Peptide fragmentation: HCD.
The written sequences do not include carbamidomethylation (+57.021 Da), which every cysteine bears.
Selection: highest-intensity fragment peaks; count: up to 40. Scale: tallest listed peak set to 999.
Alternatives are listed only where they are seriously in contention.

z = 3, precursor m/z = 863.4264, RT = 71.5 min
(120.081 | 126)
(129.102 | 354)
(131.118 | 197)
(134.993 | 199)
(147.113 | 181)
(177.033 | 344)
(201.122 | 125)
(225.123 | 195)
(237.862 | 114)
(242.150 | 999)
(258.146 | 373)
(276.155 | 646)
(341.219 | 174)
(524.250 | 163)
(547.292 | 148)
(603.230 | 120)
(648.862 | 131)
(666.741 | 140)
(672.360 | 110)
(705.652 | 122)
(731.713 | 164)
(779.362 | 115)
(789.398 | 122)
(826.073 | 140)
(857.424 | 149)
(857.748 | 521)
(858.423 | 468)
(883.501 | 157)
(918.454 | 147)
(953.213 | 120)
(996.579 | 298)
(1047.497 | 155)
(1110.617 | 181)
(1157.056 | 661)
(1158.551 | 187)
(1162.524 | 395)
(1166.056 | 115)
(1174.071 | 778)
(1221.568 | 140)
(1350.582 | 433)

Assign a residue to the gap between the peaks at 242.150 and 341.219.
The gap comes to 99.069. The residue that fits is valine (V), residue mass 99.068.

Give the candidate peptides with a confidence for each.
LQVTVRDAINQGMDEELERDEK (confident)

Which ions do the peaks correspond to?
129.102 is y1-H2O, 147.113 is y1, 201.122 is int(VT), 225.123 is b2-NH3, 242.150 is b2, 258.146 is y2-H2O, 276.155 is y2, 341.219 is b3, 524.250 is y8++, 547.292 is y4, 789.398 is y6, 857.424 is precursor-H2O+++, 857.748 is precursor-NH3+++, 883.501 is b8, 918.454 is y7, 996.579 is b9, 1047.497 is y8, 1110.617 is b10, 1157.056 is b20++, 1162.524 is y9, 1174.071 is y20++, 1221.568 is b21++, 1350.582 is y11

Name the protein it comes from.
Pyruvate dehydrogenase E1 component subunit beta, mitochondrial (PDHB, P11177), residues 31 to 52.

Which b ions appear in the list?
b2, b3, b8, b9, b10, b20 and b21.